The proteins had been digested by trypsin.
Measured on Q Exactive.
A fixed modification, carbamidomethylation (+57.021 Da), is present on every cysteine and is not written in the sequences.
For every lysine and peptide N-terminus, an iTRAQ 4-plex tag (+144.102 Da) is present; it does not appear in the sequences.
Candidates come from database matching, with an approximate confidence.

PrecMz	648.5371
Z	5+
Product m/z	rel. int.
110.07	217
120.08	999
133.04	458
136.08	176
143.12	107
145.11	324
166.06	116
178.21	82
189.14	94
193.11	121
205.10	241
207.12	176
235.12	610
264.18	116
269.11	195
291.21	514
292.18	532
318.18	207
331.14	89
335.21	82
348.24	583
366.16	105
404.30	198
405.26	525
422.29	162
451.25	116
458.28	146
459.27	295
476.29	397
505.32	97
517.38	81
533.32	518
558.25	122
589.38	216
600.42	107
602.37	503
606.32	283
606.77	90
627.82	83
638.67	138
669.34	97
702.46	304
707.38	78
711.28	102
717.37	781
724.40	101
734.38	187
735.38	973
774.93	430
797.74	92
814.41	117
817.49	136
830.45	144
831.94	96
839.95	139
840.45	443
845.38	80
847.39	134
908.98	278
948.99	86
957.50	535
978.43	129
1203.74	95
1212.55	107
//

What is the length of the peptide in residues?
Residue count: 24.

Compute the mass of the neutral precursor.
3237.649 Da, found by subtracting 1.00728 from the m/z and multiplying the difference by 5.

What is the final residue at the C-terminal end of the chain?
Residue: lysine (K).

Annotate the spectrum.
| m/z | ion |
|---|---|
| 291.21 | y1 +K |
| 348.24 | y2 +G |
| 476.29 | y3 +Q |
| 589.38 | y4 +I |
| 702.46 | y5 +L |
| 817.49 | y6 +D |
| 1203.74 | y8 +NK |
| 602.37 | y8^2+ |
| 724.40 | y10^2+ +ED |
| 774.93 | y11^2+ +T |
| 840.45 | y12^2+ +M |
| 908.98 | y13^2+ +H |
| 606.32 | y13^3+ |
| 957.50 | y14^2+ +P |
| 638.67 | y14^3+ |
| 797.74 | y18^3+ |
| 292.18 | b1 +F |
| 405.26 | b2 +I |
| 533.32 | b3 +Q |
| 735.38 | b5 +DS |
| 458.28 | y3-H2O |
| 459.27 | y3-NH3 |
| 831.94 | y12-NH3^2+ |
| 948.99 | y14-NH3^2+ |
| 717.37 | b5-H2O |
| 830.45 | b6-H2O |
| 264.18 | a1 |
| 505.32 | a3 |
| 707.38 | a5 |
| 205.10 | int FG |
| 207.12 | int PH-CO |
| 235.12 | int PH |
| 269.11 | int HM |
| 318.18 | int IFG |
| 331.14 | int GLC |
| 366.16 | int PHM |
| 711.28 | int PHMTED |
| 110.07 | immonium H |
| 120.08 | immonium F |
| 133.04 | immonium C(cam) |
| 145.11 | intact tag |

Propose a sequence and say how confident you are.
FIQDSIFGLCPHMTEDNKDLIQGK (confidence 0.99)

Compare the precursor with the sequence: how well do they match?
Error -1.1 ppm vs. calculated m/z 648.5378.